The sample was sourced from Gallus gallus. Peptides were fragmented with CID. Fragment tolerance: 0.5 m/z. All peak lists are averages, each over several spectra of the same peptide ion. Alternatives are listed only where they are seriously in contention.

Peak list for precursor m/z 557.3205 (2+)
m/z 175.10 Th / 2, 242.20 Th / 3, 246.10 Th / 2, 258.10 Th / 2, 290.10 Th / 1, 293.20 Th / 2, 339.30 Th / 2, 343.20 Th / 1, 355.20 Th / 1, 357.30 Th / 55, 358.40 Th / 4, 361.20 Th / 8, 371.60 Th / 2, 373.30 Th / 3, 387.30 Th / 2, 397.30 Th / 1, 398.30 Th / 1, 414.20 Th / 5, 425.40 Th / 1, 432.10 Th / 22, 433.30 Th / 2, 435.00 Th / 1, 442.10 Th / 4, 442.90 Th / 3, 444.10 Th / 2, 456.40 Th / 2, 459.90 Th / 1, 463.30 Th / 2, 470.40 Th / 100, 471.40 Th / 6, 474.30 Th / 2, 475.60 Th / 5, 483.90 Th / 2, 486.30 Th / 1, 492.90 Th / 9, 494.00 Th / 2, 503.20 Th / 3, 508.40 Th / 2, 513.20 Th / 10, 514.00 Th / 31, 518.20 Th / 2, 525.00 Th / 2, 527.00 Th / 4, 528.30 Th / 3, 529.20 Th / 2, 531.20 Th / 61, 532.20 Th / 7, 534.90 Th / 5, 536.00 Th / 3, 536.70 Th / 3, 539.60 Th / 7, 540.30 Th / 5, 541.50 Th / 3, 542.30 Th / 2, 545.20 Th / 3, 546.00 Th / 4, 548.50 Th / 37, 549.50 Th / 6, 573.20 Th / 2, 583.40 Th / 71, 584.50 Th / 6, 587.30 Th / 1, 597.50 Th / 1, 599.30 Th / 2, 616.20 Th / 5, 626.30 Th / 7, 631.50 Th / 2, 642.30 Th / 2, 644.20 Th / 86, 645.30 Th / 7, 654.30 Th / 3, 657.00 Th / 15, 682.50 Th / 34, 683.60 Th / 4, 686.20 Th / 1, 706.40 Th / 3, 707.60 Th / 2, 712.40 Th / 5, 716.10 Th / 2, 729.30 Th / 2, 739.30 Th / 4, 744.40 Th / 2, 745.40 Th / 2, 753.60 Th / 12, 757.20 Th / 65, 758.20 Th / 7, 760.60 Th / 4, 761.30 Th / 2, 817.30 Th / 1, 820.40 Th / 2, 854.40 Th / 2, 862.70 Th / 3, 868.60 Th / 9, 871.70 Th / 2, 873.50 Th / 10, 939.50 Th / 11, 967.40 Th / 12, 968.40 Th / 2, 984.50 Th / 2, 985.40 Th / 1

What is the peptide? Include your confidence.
{"ACADAVILPLK": "99%"}

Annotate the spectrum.
357.30,y3
470.40,y4
583.40,y5
682.50,y6
753.60,y7
868.60,y8
939.50,y9
175.10,b2
246.10,b3
361.20,b4
432.10,b5
531.20,b6
644.20,b7
757.20,b8
854.40,b9
967.40,b10
242.20,y2-18
414.20,b5-18
513.20,b6-18
626.30,b7-18
739.30,b8-18
548.50,parent-18(2+)
358.40,y3 isotope
433.30,b5 isotope
471.40,y4 isotope
532.20,b6 isotope
584.50,y5 isotope
645.30,b7 isotope
683.60,y6 isotope
758.20,b8 isotope
968.40,b10 isotope

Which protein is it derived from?
Vitellogenin-1 (VTG1, P87498), residues 1487 to 1497.

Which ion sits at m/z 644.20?
m/z 644.20 represents b7, namely the first 7 residues (ACADAVI), charge 1+.

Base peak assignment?
The peak at m/z 470.40 is y4: the last 4 residues (LPLK), charge 1+.